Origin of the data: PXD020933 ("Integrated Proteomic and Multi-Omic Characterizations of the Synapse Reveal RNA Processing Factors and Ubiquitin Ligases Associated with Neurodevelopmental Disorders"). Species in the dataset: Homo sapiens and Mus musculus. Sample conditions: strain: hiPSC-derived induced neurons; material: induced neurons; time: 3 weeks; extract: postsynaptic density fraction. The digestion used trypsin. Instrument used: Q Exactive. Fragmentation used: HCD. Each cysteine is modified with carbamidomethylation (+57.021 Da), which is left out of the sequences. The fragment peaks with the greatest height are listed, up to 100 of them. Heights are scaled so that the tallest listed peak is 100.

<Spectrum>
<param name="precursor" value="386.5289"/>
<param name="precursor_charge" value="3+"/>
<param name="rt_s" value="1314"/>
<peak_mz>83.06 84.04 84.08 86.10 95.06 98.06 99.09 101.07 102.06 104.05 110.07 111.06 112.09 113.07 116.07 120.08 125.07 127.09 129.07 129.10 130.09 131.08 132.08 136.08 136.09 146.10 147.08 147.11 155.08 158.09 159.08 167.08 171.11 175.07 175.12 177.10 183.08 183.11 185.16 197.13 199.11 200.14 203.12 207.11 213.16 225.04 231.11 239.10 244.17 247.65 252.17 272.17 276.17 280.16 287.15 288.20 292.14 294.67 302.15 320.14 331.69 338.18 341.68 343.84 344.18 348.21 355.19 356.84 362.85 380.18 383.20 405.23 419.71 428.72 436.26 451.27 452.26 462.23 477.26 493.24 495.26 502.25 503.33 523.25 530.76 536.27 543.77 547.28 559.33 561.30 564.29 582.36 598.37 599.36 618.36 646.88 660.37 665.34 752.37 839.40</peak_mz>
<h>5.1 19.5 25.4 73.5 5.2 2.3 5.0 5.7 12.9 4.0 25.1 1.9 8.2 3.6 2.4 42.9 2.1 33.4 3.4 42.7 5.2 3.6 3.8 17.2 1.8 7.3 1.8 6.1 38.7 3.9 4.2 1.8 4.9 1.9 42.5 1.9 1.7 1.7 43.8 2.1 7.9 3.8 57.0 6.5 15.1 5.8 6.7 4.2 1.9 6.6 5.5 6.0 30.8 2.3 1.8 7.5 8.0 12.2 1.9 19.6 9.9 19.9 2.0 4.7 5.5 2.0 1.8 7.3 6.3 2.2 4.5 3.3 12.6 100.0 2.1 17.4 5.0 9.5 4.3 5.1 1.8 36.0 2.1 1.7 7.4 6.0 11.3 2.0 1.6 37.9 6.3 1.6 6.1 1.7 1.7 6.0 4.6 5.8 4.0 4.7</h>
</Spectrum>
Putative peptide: (+26.02)-AGFSSTSYRR - medium, 75%
Fragment annotation: 175.12 (y1); 247.65 (y3++); 341.68 (y5++); 428.72 (y7++); 502.25 (y8++); 530.76 (y9++); 98.06 (b1); 155.08 (b2); 302.15 (b3); 158.09 (y1-NH3); 477.26 (y3-NH3); 564.29 (y4-NH3); 665.34 (y5-NH3); 752.37 (y6-NH3); 839.40 (y7-NH3); 419.71 (y7-H2O++); 493.24 (y8-H2O++); 127.09 (a2); 112.09 (immonium R-NH3); 120.08 (immonium F); 136.08 (immonium Y)